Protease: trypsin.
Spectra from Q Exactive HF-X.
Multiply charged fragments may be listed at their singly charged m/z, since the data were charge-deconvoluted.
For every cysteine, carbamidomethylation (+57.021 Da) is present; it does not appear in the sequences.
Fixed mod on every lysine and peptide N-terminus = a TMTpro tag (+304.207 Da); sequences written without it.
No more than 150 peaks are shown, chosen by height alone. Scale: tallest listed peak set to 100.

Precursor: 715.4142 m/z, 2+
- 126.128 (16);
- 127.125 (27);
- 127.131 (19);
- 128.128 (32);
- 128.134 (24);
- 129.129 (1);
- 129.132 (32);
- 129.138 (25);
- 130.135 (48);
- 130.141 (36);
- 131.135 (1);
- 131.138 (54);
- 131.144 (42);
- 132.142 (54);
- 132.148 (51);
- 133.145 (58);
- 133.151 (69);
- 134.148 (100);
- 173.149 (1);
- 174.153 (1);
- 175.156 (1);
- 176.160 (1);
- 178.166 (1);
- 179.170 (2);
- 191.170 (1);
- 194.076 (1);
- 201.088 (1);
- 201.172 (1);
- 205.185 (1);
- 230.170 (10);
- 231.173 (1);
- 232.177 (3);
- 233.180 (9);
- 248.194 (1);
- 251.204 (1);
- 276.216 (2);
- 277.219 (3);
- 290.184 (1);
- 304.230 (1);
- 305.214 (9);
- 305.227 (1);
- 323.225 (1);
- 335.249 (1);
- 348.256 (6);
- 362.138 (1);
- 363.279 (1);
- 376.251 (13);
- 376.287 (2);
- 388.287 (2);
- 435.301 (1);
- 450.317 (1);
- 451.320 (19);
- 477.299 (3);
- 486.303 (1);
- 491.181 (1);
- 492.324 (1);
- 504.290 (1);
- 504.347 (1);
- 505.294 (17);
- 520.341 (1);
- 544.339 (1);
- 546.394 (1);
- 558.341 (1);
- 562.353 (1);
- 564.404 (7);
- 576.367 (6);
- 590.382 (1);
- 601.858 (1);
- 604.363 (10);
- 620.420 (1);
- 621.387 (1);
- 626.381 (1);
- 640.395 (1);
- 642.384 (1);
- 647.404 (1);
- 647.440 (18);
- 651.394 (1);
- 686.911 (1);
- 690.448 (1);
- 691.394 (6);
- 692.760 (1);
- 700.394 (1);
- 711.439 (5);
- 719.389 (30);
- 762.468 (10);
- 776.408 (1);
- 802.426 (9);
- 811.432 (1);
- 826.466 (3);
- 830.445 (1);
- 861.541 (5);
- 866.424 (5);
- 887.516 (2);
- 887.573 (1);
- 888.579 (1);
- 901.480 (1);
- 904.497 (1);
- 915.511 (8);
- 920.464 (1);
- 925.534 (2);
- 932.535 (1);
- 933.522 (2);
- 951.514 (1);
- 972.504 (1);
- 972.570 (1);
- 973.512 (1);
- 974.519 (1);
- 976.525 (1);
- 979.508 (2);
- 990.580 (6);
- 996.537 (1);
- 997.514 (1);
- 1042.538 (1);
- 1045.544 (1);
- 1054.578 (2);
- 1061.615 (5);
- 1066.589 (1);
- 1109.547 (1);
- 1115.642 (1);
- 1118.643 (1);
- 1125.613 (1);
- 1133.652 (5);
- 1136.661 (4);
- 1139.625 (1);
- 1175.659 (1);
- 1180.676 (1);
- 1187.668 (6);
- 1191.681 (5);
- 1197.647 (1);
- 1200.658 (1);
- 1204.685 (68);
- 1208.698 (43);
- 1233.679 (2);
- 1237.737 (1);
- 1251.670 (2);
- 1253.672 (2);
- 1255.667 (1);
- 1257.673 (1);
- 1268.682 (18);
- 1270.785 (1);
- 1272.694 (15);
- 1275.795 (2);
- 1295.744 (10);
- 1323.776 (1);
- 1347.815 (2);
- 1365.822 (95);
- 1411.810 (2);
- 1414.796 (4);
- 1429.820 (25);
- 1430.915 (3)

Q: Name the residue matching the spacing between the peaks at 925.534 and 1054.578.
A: Gap: 129.044 | Match: glutamate (E) | Residue mass: 129.043

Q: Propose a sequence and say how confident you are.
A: AEVDM(ox)LK [very strong]

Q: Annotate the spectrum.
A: [(126.128, "reporter ion"), (127.125, "reporter ion"), (127.131, "reporter ion"), (128.128, "reporter ion"), (128.134, "reporter ion"), (129.129, "reporter ion"), (129.132, "reporter ion"), (129.138, "reporter ion"), (130.135, "reporter ion"), (130.141, "reporter ion"), (131.135, "reporter ion"), (131.138, "reporter ion"), (131.144, "reporter ion"), (132.142, "reporter ion"), (132.148, "reporter ion"), (133.145, "reporter ion"), (133.151, "reporter ion"), (134.148, "reporter ion"), (305.214, "cleaved tag"), (348.256, "a1"), (362.138, "VDM(ox) internal"), (376.251, "b1"), (451.320, "y1"), (477.299, "a2"), (491.181, "EVDM(ox) internal"), (505.294, "b2"), (546.394, "y2-H2O"), (564.404, "y2"), (576.367, "a3"), (604.363, "b3"), (647.440, "y3-CH4SO"), (691.394, "a4"), (711.439, "y3"), (719.389, "b4"), (762.468, "y4-CH4SO"), (802.426, "b5-CH4SO"), (826.466, "y4"), (861.541, "y5-CH4SO"), (866.424, "b5"), (915.511, "b6-CH4SO"), (925.534, "y5"), (951.514, "a6"), (979.508, "b6"), (990.580, "y6-CH4SO"), (1054.578, "y6"), (1429.820, "p")]

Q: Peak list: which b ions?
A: b1, b2, b3, b4, b5 and b6.

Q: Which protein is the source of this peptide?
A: Annexin (ANXA2, A0A9F2WG30), residues 297 to 303.

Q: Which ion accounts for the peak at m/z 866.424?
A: Assignment for m/z 866.424: b5, i.e. the first 5 residues (AEVDM), charge 1+.